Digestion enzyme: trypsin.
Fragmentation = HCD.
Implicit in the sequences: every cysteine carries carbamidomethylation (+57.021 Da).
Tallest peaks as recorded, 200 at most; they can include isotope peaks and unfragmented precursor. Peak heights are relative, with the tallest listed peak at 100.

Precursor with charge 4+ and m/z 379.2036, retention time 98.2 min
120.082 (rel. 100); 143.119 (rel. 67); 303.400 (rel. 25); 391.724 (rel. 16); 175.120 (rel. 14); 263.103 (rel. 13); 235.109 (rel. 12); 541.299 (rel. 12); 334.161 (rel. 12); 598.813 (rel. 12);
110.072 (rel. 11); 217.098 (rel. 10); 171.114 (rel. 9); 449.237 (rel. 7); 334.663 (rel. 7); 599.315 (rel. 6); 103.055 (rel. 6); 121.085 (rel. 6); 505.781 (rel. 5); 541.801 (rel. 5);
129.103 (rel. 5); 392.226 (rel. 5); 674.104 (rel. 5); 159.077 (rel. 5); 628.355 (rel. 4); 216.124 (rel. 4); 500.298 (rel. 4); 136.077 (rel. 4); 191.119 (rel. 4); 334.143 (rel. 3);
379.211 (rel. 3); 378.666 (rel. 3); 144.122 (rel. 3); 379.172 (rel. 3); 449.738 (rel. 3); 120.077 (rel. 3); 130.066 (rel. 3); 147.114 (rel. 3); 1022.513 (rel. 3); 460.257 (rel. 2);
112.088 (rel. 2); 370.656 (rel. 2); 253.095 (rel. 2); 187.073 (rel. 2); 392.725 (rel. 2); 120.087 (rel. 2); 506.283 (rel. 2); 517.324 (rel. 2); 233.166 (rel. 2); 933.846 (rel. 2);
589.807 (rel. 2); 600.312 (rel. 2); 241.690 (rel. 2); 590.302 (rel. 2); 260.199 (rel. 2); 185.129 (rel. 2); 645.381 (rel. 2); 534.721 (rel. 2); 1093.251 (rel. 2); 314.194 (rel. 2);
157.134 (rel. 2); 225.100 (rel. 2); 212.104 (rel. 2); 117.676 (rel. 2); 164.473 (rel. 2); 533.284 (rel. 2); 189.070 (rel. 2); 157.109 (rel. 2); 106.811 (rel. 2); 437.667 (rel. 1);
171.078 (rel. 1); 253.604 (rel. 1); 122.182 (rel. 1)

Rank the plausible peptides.
GLFDALDHQSVRR (99%)

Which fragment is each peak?
immonium H = 110.072 | immonium R-NH3 = 112.088 | immonium F = 120.082 | immonium F isotope = 121.085 | a2+ = 143.119 | a2+ isotope = 144.122 | y1-H2O+ = 157.109 | internal-AL-CO = 157.134 | internal-DA-CO = 159.077 | b2+ = 171.114 | y1+ = 175.120 | internal-AL = 185.129 | internal-DA = 187.073 | internal-DH-CO = 225.100 | internal-FD-CO = 235.109 | internal-DH = 253.095 | internal-FD = 263.103 | y2-NH3+ = 314.194 | internal-FDA = 334.143 | y6++ = 391.724 | y6++ isotope = 392.226 | y6++ 2nd isotope = 392.725 | y7++ = 449.237 | y7++ isotope = 449.738 | y4-NH3+ = 500.298 | y8++ = 505.781 | y8++ isotope = 506.283 | y4+ = 517.324 | y9++ = 541.299 | y9++ isotope = 541.801 | y10-H2O++ = 589.807 | y10++ = 598.813 | y10++ isotope = 599.315 | y5-NH3+ = 628.355 | y5+ = 645.381

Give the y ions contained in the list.
y1, y4, y5, y6, y7, y8, y9 and y10.

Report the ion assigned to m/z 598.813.
That peak, m/z 598.813, is y10++: the last 10 residues (DALDHQSVRR), charge 2+.

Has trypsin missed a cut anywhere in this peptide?
1, after R12.